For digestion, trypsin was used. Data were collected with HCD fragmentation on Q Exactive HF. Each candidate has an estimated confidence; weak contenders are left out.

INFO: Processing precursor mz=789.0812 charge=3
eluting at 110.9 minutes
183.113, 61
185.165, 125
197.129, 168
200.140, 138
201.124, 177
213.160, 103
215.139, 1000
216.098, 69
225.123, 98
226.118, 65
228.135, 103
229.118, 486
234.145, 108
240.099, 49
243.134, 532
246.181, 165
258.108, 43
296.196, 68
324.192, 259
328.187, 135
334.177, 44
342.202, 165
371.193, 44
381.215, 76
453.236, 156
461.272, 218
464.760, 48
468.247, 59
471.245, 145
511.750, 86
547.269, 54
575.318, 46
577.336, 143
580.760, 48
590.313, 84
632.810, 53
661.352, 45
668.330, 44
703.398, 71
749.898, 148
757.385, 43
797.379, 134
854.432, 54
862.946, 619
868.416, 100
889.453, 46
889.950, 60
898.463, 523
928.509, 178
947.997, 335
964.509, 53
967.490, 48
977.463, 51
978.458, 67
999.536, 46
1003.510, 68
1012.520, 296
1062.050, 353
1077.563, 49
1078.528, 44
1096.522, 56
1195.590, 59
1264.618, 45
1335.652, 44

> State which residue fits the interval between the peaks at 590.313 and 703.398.
The gap comes to 113.085. The residue that fits is leucine or isoleucine (L/I), residue mass 113.084.

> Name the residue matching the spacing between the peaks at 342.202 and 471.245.
Measured gap 129.043 versus residue mass 129.043: a match to glutamate (E).

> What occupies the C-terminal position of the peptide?
Lysine, K.

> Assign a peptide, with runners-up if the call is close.
1. EIVEVAPEVRDEAPQLESQVK | very high, 99%

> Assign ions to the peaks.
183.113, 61 [unknown]
185.165, 125 [IV-CO internal]
197.129, 168 [unknown]
200.140, 138 [QV-CO internal]
201.124, 177 [VE-CO internal]
213.160, 103 [IV internal]
215.139, 1000 [a2]
216.098, 69 [SQ internal]
225.123, 98 [b2-H2O]
226.118, 65 [PQ internal]
228.135, 103 [QV internal]
229.118, 486 [VE internal]
234.145, 108 [unknown]
240.099, 49 [unknown]
243.134, 532 [b2]
246.181, 165 [y2]
258.108, 43 [unknown]
296.196, 68 [unknown]
324.192, 259 [b3-H2O]
328.187, 135 [VEV internal]
334.177, 44 [unknown]
342.202, 165 [b3]
371.193, 44 [QLE internal]
381.215, 76 [unknown]
453.236, 156 [b4-H2O]
461.272, 218 [y4]
464.760, 48 [y8++]
468.247, 59 [PQLE internal]
471.245, 145 [b4]
511.750, 86 [unknown]
547.269, 54 [unknown]
575.318, 46 [unknown]
577.336, 143 [unknown]
580.760, 48 [unknown]
590.313, 84 [y5]
632.810, 53 [unknown]
661.352, 45 [unknown]
668.330, 44 [unknown]
703.398, 71 [y6]
749.898, 148 [y13++]
757.385, 43 [unknown]
797.379, 134 [unknown]
854.432, 54 [y15-NH3++]
862.946, 619 [y15++]
868.416, 100 [unknown]
889.453, 46 [y16-H2O++]
889.950, 60 [y16-NH3++]
898.463, 523 [y16++]
928.509, 178 [y8]
947.997, 335 [y17++]
964.509, 53 [unknown]
967.490, 48 [unknown]
977.463, 51 [unknown]
978.458, 67 [unknown]
999.536, 46 [unknown]
1003.510, 68 [y18-H2O++]
1012.520, 296 [y18++]
1062.050, 353 [y19++]
1077.563, 49 [unknown]
1078.528, 44 [unknown]
1096.522, 56 [unknown]
1195.590, 59 [unknown]
1264.618, 45 [unknown]
1335.652, 44 [unknown]

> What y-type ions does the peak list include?
y2, y4, y5, y6, y8, y13, y15, y16, y17, y18 and y19.

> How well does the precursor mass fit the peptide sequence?
m/z (calc) = 789.0797; error = +1.9 ppm.

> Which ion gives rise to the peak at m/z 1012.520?
m/z 1012.520 is assigned as y18++, that is, the last 18 residues (EVAPEVRDEAPQLESQVK), charge 2+.

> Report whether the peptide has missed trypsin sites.
Cleavage was missed after R10, for a total of 1.